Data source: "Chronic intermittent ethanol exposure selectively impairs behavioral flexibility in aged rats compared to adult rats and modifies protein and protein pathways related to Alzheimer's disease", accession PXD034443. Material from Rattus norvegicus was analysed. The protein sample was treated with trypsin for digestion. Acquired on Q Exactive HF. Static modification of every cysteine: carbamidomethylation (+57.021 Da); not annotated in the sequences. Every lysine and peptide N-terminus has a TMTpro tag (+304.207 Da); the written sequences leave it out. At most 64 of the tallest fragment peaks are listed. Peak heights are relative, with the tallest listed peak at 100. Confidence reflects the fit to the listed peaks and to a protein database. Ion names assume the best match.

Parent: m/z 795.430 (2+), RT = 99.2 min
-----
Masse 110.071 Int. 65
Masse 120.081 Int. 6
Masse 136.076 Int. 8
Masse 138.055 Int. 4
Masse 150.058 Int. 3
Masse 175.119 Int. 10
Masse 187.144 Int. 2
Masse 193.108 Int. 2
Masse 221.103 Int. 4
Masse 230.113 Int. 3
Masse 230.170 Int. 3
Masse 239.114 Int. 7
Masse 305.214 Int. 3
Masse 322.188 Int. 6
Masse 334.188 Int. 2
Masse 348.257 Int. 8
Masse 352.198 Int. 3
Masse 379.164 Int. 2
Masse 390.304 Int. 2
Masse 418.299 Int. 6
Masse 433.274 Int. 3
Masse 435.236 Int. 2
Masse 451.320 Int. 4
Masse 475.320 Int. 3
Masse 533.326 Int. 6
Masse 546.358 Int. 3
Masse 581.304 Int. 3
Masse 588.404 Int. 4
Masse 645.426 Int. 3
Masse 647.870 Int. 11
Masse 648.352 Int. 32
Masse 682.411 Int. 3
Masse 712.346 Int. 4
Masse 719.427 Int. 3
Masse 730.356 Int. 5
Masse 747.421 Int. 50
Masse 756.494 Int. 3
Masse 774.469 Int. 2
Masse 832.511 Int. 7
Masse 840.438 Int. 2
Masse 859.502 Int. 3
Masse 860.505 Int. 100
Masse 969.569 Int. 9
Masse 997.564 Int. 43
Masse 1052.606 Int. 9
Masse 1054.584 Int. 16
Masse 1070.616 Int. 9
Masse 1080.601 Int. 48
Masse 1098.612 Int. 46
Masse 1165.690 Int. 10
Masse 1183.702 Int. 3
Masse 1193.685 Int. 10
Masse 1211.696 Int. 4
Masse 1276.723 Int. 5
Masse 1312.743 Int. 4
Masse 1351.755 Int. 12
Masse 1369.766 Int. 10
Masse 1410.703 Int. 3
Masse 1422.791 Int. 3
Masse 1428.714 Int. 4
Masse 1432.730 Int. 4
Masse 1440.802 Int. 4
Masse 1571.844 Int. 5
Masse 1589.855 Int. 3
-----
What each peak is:
- 150.058: y1
- 379.164: y4
- 730.356: y7
- 418.299: b1
- 533.326: b2
- 648.352: b3
- 747.421: b4
- 860.505: b5
- 997.564: b6
- 1098.612: b7
- 1211.696: b8
- 1312.743: b9
- 1369.766: b10
- 1440.802: b11
- 712.346: y7-H2O
- 1080.601: b7-H2O
- 1193.685: b8-H2O
- 647.870: b9-H2O++
- 1351.755: b10-H2O
- 1422.791: b11-H2O
- 390.304: a1
- 719.427: a4
- 832.511: a5
- 969.569: a6
- 1070.616: a7
- 1183.702: a8
- 1589.855: precursor
- 221.103: internal HT-H2O
- 230.113: internal TGA
- 239.114: internal HT
- 334.188: internal LHT-H2O
- 352.198: internal LHT
- 110.071: imm. H
- 305.214: whole tag
ID: IDDVLHTLTGAM
Posterior probability: 0.99
PTMs: only the fixed ones | Observed mass: 1588.845 Da | Order not fixed by the main ion series: none